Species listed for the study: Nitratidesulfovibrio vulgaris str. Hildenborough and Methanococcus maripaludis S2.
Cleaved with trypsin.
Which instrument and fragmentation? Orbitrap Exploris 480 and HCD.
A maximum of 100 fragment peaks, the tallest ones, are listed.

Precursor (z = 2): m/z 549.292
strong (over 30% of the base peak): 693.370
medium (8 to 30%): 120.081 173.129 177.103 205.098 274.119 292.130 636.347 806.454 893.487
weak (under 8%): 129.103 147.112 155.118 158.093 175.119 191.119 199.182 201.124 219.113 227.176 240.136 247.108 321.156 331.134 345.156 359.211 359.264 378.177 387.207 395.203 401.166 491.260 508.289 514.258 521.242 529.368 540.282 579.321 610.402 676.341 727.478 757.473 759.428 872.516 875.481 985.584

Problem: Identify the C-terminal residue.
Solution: It is arginine (R).

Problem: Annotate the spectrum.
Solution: immonium F (120.08) | y_1-NH3 (158.09) | internal SI-CO (173.13) | y_1 (175.12) | a_2 (177.10) | internal SI (201.12) | b_2 (205.10) | b_3-H2O (274.12) | b_3 (292.13) | y_2-NH3 (321.16) | y_3-NH3 (378.18) | b_4-H2O (387.21) | y_3 (395.20) | y_4-NH3 (491.26) | y_4 (508.29) | parent-H2O(2+) (540.28) | y_5 (579.32) | y_6 (636.35) | y_7-NH3 (676.34) | y_7 (693.37) | y_8 (806.45) | y_9-H2O (875.48) | y_9 (893.49)

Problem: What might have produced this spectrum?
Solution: GFSIGGALGYR (prob. 0.99)

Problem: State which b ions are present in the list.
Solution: b2 and b3.

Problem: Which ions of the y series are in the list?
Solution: y1, y3, y4, y5, y6, y7, y8 and y9.

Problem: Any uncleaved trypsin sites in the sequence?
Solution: Missed sites: 0.